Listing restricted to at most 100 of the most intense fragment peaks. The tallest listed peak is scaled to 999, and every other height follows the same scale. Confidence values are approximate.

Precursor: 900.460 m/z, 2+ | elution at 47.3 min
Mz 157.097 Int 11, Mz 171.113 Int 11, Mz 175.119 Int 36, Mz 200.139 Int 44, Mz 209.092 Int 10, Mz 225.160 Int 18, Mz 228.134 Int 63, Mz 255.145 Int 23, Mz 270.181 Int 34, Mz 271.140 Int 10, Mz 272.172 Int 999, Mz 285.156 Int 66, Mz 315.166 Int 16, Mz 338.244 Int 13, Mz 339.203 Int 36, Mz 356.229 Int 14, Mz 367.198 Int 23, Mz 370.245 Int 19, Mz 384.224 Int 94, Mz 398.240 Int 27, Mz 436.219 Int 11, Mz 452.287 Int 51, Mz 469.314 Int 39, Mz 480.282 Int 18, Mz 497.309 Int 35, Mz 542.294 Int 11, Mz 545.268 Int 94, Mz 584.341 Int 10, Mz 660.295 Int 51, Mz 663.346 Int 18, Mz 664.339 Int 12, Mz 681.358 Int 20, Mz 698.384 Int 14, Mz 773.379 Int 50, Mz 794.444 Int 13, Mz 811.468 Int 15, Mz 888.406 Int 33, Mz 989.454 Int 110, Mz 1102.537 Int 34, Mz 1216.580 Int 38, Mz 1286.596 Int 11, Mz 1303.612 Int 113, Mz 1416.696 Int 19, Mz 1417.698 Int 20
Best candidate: VGLNISNITDIDGTDPR
Estimated confidence: 99%
Mods: none
Molecular formula: C75H126N22O29
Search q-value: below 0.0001
Precursor neutral mass: 1798.905 Da
Residues the ladder does not order: V1-G2, G13-D15
Marked peaks:
175.12 → y1 +R
272.17 → y2 +P
545.27 → y5 +GTD
660.30 → y6 +D
773.38 → y7 +I
888.41 → y8 +D
989.45 → y9 +T
1102.54 → y10 +I
1216.58 → y11 +N
1303.61 → y12 +S
1416.70 → y13 +I
157.10 → b2 +VG
270.18 → b3 +L
384.22 → b4 +N
497.31 → b5 +I
584.34 → b6 +S
698.38 → b7 +N
811.47 → b8 +I
255.15 → y2-NH3
1286.60 → y12-NH3
367.20 → b4-NH3
480.28 → b5-NH3
681.36 → b7-NH3
794.44 → b8-NH3
356.23 → a4
469.31 → a5
171.11 → GL internal
200.14 → LN-CO internal
228.13 → LN internal
285.16 → GLN internal
315.17 → NIS internal
398.24 → GLNI internal
1417.70 → y13 13C

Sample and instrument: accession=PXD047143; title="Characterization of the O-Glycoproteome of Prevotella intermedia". Source species: Prevotella intermedia ATCC 25611 = DSM 20706. The peptides result from digestion with trypsin. Note that the instrument was Orbitrap Fusion Lumos.